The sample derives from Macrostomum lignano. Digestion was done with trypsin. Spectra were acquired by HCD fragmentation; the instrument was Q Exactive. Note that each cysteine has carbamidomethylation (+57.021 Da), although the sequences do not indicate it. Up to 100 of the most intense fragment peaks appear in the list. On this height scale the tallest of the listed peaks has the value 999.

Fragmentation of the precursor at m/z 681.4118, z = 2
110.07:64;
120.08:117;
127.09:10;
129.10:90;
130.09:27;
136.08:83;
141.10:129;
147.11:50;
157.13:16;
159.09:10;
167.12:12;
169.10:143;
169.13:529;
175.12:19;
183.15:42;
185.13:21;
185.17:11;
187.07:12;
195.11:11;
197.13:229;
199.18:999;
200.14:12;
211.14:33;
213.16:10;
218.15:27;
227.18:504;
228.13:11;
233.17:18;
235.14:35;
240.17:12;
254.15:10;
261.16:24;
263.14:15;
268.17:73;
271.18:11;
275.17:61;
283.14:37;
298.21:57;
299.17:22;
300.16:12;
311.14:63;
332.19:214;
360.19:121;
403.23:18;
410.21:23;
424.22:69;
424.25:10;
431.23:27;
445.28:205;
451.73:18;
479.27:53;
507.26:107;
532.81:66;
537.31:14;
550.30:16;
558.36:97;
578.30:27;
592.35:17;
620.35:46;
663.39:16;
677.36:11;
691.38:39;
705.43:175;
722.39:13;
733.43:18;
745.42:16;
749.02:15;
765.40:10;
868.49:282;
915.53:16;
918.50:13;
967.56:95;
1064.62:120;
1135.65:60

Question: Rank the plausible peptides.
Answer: LIAPVYFILGGAK (99%)

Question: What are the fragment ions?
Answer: imm. F at 120.08 | y1-H2O at 129.10 | y1-NH3 at 130.09 | imm. Y at 136.08 | internal AP-CO at 141.10 | y1 at 147.11 | internal IA-CO at 157.13 | internal AP at 169.10 | internal PV-CO at 169.13 | internal IA at 185.13 | internal PV at 197.13 | a2 at 199.18 | y2-H2O at 200.14 | y2 at 218.15 | b2 at 227.18 | internal LGG at 228.13 | internal FI-CO at 233.17 | internal VY-CO at 235.14 | internal FI at 261.16 | internal VY at 263.14 | internal APV at 268.17 | y3 at 275.17 | internal YF-CO at 283.14 | b3 at 298.21 | internal LGGA at 299.17 | internal YF at 311.14 | y4 at 332.19 | internal PVY at 360.19 | internal VYF at 410.21 | internal YFI at 424.22 | internal APVY at 431.23 | y5 at 445.28 | internal PVYF at 507.26 | y10++ at 532.81 | internal YFIL at 537.31 | y6 at 558.36 | internal PVYFI at 620.35 | y7 at 705.43 | internal PVYFIL at 733.43 | y8 at 868.49 | y9 at 967.56 | y10 at 1064.62 | y11 at 1135.65

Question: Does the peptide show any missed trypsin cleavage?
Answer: The peptide contains none.

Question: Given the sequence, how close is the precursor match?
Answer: The deviation from the calculated m/z of 681.4132 is -2.1 ppm.